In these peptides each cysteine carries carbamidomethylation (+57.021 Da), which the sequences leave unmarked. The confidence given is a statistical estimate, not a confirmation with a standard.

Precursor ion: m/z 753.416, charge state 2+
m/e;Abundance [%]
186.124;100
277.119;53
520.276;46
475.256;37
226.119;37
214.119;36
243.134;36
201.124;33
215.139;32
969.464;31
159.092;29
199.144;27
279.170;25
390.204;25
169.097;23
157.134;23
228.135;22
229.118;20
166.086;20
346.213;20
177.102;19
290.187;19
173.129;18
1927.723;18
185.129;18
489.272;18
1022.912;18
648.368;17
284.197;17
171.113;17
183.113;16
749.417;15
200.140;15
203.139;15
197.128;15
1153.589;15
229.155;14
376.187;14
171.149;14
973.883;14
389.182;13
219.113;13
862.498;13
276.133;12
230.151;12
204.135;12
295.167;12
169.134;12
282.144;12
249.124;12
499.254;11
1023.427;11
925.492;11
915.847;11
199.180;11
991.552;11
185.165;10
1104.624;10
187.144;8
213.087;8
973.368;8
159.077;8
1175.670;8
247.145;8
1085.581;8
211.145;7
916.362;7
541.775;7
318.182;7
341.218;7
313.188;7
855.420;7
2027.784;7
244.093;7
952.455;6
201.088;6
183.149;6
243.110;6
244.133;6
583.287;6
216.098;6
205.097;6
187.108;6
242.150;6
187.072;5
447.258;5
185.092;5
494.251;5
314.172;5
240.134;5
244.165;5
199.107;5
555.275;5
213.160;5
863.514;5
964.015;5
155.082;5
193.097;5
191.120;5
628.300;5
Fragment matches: y2 at 203.139 | y7 at 648.368 | b2 at 171.113 | b3 at 284.197 | b12 at 1085.581 | y2-H2O at 185.129
Candidate: VALVTASTDGIGFAIA (0.60)
Precursor neutral mass: 1504.817 Da

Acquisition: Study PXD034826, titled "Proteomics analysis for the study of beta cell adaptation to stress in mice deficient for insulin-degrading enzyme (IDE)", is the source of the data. The biological material was derived from Mus musculus. Digestion was done with trypsin. The data come from timsTOF. Processing: isotope clusters collapsed and converted to charge 1; other peaks left as measured.